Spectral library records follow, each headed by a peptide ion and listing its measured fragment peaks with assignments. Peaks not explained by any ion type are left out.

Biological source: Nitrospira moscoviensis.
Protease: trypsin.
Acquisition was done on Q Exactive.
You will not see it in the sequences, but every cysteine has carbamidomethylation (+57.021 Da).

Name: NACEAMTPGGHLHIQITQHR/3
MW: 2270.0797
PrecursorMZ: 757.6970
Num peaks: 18
158.092 315 a2
175.118 208 y1
186.087 178 b2
346.116 119 b3
349.160 100 internal PGGH
361.117 258 internal ACE
516.781 90 y8 2+
541.285 143 y4
654.371 101 y5
738.906 129 y13-NH3 2+
747.406 999 y13 2+
782.428 264 y6
797.932 246 y14 2+
854.460 92 y15-H2O 2+
895.498 207 y7
898.972 151 y16 2+
1032.561 275 y8
1145.644 187 y9
Match confidence: 99%

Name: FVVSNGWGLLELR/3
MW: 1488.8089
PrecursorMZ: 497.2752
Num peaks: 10
120.081 999 immonium F
159.091 689 immonium W
175.118 580 y1
219.149 614 a2
247.142 366 b2
288.200 339 y2
417.243 179 y3
530.327 363 y4
643.403 186 y5
700.428 417 y6
Match confidence: 99%